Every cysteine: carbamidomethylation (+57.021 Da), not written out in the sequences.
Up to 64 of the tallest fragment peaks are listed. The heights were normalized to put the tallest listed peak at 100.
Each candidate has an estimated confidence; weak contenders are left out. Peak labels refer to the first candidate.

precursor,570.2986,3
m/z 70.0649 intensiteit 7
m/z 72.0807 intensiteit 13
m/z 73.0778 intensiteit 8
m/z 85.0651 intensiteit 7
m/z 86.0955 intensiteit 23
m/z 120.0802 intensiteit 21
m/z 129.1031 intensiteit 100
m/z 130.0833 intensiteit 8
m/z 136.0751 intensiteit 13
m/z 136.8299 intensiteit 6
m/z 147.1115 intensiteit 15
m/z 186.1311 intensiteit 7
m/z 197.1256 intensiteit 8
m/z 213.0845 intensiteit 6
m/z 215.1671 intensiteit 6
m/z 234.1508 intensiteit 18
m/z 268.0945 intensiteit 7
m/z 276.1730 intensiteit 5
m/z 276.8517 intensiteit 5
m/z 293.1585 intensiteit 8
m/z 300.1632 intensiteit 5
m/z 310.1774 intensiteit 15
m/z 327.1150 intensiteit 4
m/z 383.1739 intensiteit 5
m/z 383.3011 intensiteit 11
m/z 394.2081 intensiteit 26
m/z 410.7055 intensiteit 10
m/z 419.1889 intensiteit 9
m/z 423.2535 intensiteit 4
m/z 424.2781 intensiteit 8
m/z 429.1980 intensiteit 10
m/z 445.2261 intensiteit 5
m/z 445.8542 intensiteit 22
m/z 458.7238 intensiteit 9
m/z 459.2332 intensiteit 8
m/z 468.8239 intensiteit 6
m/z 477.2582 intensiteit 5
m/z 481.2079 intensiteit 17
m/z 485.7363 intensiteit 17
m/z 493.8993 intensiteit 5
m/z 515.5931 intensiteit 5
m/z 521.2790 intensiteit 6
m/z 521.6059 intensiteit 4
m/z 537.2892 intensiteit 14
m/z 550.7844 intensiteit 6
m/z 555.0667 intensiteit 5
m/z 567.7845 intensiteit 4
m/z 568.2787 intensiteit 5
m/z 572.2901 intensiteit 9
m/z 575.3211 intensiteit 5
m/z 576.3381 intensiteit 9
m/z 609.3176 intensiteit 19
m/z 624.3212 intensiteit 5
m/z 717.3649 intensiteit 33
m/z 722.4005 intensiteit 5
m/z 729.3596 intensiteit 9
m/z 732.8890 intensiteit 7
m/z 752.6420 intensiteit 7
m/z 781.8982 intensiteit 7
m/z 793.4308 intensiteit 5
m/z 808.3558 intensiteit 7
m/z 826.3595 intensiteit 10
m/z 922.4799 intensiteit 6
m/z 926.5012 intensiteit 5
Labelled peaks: 717.3649 -> y13 2+; 394.2081 -> b7 2+; 86.0955 -> imm(L/I); 120.0802 -> imm(F); 609.3176 -> y5; 485.7363 -> b9-NH3 2+; 310.1774 -> y2; 147.1115 -> y1; 136.0751 -> imm(Y); 458.7238 -> b8 2+; 130.0833 -> y1-NH3; 70.0649 -> imm(P); 781.8982 -> b14 2+; 922.4799 -> y8; 550.7844 -> b10 2+; 276.1730 -> b2; 575.3211 -> b5; 722.4005 -> y6; 300.1632 -> internal GKN; 793.4308 -> y7; 567.7845 -> y10 2+; 423.2535 -> y3
Rank 1: FKGKNPDEALADIYK (prob. 0.99)
Elemental formula: C78H121N19O24; Protein: Tubulin polymerization promoting protein family member 2 (TPPP2, A0A9L0TT02); Location: 82-96

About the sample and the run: The origin of the sample is Equus caballus. Sample conditions: material: spermatozoa; method: reversed-phase UHPLC, positive ESI, Q-TOF, auto MS/MS, label-free. enzyme=trypsin. The fragmentation method was CID.